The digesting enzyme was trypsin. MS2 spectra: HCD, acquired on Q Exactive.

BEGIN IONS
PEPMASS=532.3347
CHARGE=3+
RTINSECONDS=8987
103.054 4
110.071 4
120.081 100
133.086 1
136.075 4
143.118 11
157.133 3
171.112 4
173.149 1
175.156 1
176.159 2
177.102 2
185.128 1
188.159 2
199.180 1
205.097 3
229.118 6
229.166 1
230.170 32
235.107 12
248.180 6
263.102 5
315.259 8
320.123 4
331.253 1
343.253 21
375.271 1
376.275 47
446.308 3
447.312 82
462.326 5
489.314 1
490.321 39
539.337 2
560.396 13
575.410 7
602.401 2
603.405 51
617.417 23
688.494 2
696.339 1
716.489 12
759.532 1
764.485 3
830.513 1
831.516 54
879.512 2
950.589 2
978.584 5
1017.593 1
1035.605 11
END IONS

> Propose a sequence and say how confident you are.
[TMT6plex]-LFLIDFGLAK[TMT6plex] (secure, 99%)

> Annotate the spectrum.
m/z 120.081: imm F
m/z 143.118: int GL-CO
m/z 157.133: int LA-CO
m/z 171.112: int GL
m/z 177.102: int FG-CO
m/z 185.128: int LA
m/z 205.097: int FG
m/z 229.118: int ID
m/z 230.170: whole tag
m/z 235.107: int DF-CO
m/z 263.102: int DF
m/z 315.259: a1
m/z 320.123: int DFG
m/z 343.253: b1
m/z 376.275: y1
m/z 447.312: y2
m/z 462.326: a2
m/z 490.321: b2
m/z 560.396: y3
m/z 575.410: a3
m/z 603.405: b3
m/z 617.417: y4
m/z 688.494: a4
m/z 716.489: b4
m/z 764.485: y5
m/z 831.516: b5
m/z 879.512: y6
m/z 950.589: a6
m/z 978.584: b6
m/z 1017.593: b7-H2O
m/z 1035.605: b7

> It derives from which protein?
Casein kinase I isoform alpha (Csnk1a1, Q8BK63), residues 153 to 162.

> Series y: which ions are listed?
y1, y2, y3, y4, y5 and y6.

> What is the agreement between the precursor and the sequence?
m/z calculated: 532.3373. Resulting error: -4.8 ppm.